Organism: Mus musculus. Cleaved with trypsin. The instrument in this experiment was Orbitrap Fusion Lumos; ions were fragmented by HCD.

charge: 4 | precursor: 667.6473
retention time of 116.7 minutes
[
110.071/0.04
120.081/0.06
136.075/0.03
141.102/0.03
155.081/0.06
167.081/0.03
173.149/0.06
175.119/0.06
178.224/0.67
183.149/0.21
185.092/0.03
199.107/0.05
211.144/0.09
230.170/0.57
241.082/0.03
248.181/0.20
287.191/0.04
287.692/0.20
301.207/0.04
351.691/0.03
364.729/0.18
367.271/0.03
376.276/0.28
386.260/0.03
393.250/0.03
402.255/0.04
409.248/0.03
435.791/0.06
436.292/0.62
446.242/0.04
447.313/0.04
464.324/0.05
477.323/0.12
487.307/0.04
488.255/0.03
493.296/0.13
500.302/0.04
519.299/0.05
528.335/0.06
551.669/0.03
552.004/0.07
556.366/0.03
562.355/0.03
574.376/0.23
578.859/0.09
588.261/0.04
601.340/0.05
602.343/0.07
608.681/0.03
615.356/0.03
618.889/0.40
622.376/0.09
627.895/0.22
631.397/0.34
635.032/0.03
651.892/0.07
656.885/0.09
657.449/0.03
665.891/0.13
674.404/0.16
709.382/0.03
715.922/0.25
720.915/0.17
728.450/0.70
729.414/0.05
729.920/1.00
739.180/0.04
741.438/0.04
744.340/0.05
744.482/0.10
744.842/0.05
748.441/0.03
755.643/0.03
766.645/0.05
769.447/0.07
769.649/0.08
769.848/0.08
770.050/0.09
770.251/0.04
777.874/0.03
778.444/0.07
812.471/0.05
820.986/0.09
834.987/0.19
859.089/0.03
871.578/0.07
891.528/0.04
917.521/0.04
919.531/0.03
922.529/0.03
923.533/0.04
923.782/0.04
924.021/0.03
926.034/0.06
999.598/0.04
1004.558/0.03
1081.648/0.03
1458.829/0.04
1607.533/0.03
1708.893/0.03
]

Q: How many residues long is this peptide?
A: Residues: 20.

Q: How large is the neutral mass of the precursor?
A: 2666.560 Da [(m/z − 1.00728) × 4].

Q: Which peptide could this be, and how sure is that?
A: [+229.1629]-GQVK[+229.1629]PSTSSQPILSAPGPTK[+229.1629], confident

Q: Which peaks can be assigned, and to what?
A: 155.081 = int(PG) | 167.081 = int(PS-H2O) | 183.149 = int(PI-CO) | 185.092 = int(PS) | 199.107 = int(PT) | 211.144 = int(PI) | 230.170 = whole tag | 287.191 = b1 | 287.692 = y3 2+ | 364.729 = y5 2+ | 376.276 = y1 | 436.292 = b4 2+ | 477.323 = y2 | 500.302 = y8 2+ | 528.335 = b6 2+ | 556.366 = y3-H2O | 574.376 = y3 | 578.859 = b7 2+ | 588.261 = int(PSTSSQ) | 622.376 = b8 2+ | 631.397 = y4 | 656.885 = b9-H2O 2+ | 665.891 = b9 2+ | 720.915 = b10-H2O 2+ | 728.450 = y5 | 729.920 = b10 2+ | 769.447 = b11-H2O 2+ | 778.444 = b11 2+ | 834.987 = b12 2+ | 871.578 = b4 | 891.528 = b13 2+ | 926.034 = b14-H2O 2+ | 999.598 = y8 | 1458.829 = b10

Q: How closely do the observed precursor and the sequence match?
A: The error is +1.0 ppm, given a calculated m/z of 667.6467.

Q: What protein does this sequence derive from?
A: E3 ubiquitin-protein ligase HECTD1 (Hectd1, Q69ZR2), residues 734 to 753.

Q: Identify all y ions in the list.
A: y1, y2, y3, y4, y5 and y8.